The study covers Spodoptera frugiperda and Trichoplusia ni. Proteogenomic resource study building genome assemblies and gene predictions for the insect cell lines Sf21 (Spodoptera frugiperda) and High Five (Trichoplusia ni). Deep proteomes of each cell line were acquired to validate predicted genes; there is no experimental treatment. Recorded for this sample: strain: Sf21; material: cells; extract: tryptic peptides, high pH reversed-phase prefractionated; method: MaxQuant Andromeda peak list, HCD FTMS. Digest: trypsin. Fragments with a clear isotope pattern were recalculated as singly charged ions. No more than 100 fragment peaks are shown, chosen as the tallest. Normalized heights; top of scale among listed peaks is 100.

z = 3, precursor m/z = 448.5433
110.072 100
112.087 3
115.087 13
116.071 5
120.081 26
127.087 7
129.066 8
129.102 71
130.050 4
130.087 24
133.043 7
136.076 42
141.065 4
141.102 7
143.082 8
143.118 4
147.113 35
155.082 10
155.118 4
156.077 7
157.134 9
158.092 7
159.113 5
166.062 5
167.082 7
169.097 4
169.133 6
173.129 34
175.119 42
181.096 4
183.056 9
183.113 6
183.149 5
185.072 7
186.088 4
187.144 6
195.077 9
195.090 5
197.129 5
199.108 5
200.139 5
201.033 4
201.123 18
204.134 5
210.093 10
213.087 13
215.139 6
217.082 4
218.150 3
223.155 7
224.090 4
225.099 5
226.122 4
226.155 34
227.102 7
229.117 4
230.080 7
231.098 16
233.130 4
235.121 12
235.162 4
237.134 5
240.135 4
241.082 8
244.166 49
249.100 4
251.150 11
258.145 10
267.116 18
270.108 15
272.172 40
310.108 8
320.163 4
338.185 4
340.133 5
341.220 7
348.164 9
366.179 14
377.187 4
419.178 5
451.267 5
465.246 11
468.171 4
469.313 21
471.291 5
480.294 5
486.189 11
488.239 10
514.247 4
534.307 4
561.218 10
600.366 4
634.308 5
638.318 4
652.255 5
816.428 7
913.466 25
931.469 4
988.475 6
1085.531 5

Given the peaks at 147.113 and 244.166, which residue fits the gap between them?
A difference of 97.053 is observed; it matches proline (P), residue mass 97.053.

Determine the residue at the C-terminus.
It is lysine (K).

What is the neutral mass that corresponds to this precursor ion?
By the relation M = (m/z − 1.00728) × 3, M is 1342.608 Da.

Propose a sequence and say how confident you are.
EEPGDSEMPKPK - 99%

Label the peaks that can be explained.
y1: 147.113
y2: 244.166
y4: 469.313
y4^2: 235.162
y7: 816.428
y9: 988.475
y10: 1085.531
y1-H2O: 129.102
y1-NH3: 130.087
y2-H2O: 226.155
b2-H2O: 241.082
a2: 231.098

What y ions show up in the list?
y1, y2, y4, y7, y9 and y10.